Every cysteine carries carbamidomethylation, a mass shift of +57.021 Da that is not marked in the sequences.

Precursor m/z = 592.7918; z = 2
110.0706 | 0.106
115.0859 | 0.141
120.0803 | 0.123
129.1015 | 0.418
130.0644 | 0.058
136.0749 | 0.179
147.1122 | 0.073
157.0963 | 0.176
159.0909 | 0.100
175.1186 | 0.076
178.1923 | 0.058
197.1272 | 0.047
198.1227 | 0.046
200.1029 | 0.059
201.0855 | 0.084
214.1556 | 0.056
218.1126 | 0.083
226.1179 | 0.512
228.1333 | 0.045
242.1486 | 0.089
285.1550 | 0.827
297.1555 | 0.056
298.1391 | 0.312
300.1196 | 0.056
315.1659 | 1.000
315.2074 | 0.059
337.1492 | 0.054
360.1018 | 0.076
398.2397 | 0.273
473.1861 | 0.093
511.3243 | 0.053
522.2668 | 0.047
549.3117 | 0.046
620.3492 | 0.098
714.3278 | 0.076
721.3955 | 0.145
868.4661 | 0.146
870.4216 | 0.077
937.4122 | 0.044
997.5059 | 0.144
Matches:
- GVQIIDDEPQA (prob. 0.99)
Calculated monoisotopic mass: 1183.5721 Da; Intensity explained: 70%; From protein: Ras-related protein Rab-21 (RAB21, Q9UL25); Position in protein: 204-214; Species: Homo sapiens
Identified fragments:
315.17: y3
285.16: b3
226.12: PQ internal
129.10: a2
298.14: y3-NH3
398.24: b4
157.10: b2
473.19: IDDE internal
242.15: QI internal
201.09: y2-NH3
218.11: y2
870.42: b8
360.10: DDE internal
200.10: y2-H2O
214.16: QI-CO internal
297.16: y3-H2O
511.32: b5
198.12: PQ-CO internal
228.13: VQ internal

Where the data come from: Sample source (organism): Homo sapiens. Enzyme used for proteolysis: trypsin. The peptides were measured on Orbitrap Fusion Lumos.